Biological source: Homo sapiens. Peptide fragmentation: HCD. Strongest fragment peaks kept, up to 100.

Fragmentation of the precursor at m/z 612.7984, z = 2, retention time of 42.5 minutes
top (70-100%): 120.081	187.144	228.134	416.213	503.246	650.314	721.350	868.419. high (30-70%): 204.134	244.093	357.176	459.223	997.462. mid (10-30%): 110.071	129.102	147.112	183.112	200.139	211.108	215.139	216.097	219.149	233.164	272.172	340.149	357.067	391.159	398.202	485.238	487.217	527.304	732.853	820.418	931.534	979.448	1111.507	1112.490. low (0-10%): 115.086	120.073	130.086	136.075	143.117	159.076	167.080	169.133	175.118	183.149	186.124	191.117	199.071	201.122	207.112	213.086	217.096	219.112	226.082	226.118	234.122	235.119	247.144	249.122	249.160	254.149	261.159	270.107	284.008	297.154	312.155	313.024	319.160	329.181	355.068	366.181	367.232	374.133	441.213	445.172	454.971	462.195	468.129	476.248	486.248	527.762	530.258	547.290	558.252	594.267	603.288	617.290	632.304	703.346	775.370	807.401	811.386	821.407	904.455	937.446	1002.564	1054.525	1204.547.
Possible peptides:
* LNEFAFSPDGK (secure)
Modifications: none
Formula: C56H81N13O18
Error: -0.0 ppm
Explained intensity: 64%
From protein: WD repeat-containing protein 20 (WDR20, Q8TBZ3)
Protein positions: 223-233
Organism: Homo sapiens
Observed mass: 1223.582 Da
Order taken from the database: none
Annotation: 147.112 = y1, 204.134 = y2, 319.160 = y3, 416.213 = y4, 503.246 = y5, 650.314 = y6, 721.350 = y7, 868.419 = y8, 997.462 = y9, 1111.507 = y10, 228.134 = b2, 357.176 = b3, 129.102 = y1-H2O, 130.086 = y1-NH3, 186.124 = y2-H2O, 398.202 = y4-H2O, 485.238 = y5-H2O, 632.304 = y6-H2O, 703.346 = y7-H2O, 979.448 = y9-H2O, 211.108 = b2-NH3, 340.149 = b3-NH3, 487.217 = b4-NH3, 558.252 = b5-NH3, 200.139 = a2, 329.181 = a3, 191.117 = FA-CO internal, 213.086 = PD internal, 216.097 = NE-CO internal, 219.112 = FA internal, 226.082 = NE-H2O internal, 244.093 = NE internal, 270.107 = PDG internal, 366.181 = FAF internal, 391.159 = NEF internal, 462.195 = NEFA internal, 120.081 = Imm-F